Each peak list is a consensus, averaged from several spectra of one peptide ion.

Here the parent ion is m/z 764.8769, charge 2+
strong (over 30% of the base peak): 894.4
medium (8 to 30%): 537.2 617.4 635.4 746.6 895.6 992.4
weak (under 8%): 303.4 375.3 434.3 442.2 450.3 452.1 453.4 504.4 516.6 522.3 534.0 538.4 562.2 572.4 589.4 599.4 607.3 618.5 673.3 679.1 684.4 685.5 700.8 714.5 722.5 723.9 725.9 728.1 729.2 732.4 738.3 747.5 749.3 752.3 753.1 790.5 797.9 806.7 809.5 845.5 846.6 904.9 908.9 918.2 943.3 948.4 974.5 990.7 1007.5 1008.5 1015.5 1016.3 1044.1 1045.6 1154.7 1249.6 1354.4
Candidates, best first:
#1 ATSDFIPLFSM[Oxidation]QR | 99%
Mods: oxidation on M11
Molecular formula: C68H105N17O21S
Monoisotopic mass: 1527.7392 Da
Protein: E3 ubiquitin-protein ligase ptr1 (ptr1, O13834)
Species: Schizosaccharomyces pombe
Order taken from the database: A1-D4, M11-R13
Peak assignments: {"b4": 375.3, "y3": 450.3, "b5": 522.3, "y4": 537.2, "a6": 607.3, "b6-H2O": 617.4, "b6-H2O isotope": 618.5, "b6": 635.4, "y5": 684.4, "y5 isotope": 685.5, "b7-H2O": 714.5, "b7": 732.4, "b8": 845.5, "b8 isotope": 846.6, "y7": 894.4, "y7 isotope": 895.6, "b9-H2O": 974.5, "b9": 992.4, "y8": 1007.5, "y8 isotope": 1008.5}

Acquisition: The sample was sourced from Schizosaccharomyces pombe. Peptides were fragmented with CID. Fragments were measured at unit resolution, so match them within 0.5 m/z.